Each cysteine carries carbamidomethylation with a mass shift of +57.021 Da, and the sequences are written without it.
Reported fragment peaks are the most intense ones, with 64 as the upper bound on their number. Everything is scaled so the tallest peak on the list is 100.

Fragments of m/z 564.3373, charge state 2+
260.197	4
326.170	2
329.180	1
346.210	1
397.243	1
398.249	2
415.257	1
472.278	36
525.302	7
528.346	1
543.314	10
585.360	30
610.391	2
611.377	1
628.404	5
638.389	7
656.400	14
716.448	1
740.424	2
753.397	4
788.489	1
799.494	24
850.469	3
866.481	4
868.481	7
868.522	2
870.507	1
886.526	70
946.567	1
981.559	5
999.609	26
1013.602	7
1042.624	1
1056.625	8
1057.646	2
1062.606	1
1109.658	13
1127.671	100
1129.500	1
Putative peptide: AGLSK[hydroxyisobutyryl]LPDLK (probable, 90%)
Elemental formula: C51H90N12O16 | Monoisotopic mass: 1126.6598 Da | Matched intensity: 88% | Bond coverage: 8 of 9 | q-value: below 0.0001 | From protein: Mitochondrial import receptor subunit TOM20 homolog (Tomm20, Q9DCC8) | Position in protein: 52-61 | Stretches of unproven order: P7-D8
Explained peaks: 1127.671 = precursor | 886.526 = y_7 | 472.278 = y_4 | 585.360 = y_5 | 999.609 = y_8 | 799.494 = y_6 | 656.400 = b_6 | 543.314 = b_5 | 1056.625 = y_9 | 638.389 = b_6-H2O | 868.481 = b_8 | 525.302 = b_5-H2O | 981.559 = b_9 | 628.404 = a_6 | 260.197 = y_2 | 850.469 = b_8-H2O | 326.170 = internal-LPD | 868.522 = y_7-H2O | 397.243 = internal-LSK[hydroxyisobutyryl]-H2O | 329.180 = b_4 | 415.257 = internal-LSK[hydroxyisobutyryl]

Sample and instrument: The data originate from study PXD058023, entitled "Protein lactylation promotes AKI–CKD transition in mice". This sample is of Mus musculus origin. Sample conditions: material: kidney. Peptides were generated by digestion with trypsin. Spectra from timsTOF Pro. Note that fragments of known charge are reported as if singly charged.